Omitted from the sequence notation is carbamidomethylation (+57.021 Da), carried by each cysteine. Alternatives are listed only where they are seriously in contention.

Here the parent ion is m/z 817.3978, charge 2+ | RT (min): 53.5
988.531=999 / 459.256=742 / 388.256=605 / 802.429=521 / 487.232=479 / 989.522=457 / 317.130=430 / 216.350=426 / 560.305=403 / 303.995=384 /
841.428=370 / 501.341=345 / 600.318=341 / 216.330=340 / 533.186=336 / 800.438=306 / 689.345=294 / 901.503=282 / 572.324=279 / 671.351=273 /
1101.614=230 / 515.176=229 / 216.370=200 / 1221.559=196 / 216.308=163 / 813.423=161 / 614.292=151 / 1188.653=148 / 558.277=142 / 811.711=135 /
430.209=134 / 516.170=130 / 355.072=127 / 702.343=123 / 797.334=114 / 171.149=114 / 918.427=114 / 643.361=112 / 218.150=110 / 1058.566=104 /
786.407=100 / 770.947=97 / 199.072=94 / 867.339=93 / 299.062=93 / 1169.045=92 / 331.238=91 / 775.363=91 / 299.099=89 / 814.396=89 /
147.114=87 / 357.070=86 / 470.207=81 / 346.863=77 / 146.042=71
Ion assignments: 147.114 y1, 199.072 b2-H2O, 459.256 y4, 515.176 b5-H2O, 533.186 b5, 560.305 y5, 689.345 y6, 802.429 y7, 901.503 y8, 988.531 y9, 1101.614 y10, 1188.653 y11
Possible identities:
1) DTDNSISVLETPSQK | near certain
Mods: none; Elemental formula: C67H112N18O29; Monoisotopic mass: 1632.7843 Da; Explained intensity: 34%; Cleavages seen: 9 of 14; Protein match: Remodeling and spacing factor 1 (RSF1, A0AAA9T3P5); Protein's organism: Bos taurus; Precursor neutral mass: 1632.781 Da

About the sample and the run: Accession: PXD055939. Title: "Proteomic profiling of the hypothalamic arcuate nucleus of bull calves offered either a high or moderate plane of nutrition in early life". Sample from Bos taurus. Sample conditions: material: hypothalamic arcuate nucleus. Proteolytic enzyme: trypsin. The mass spectrometer used was Q Exactive HF, with HCD as the fragmentation method.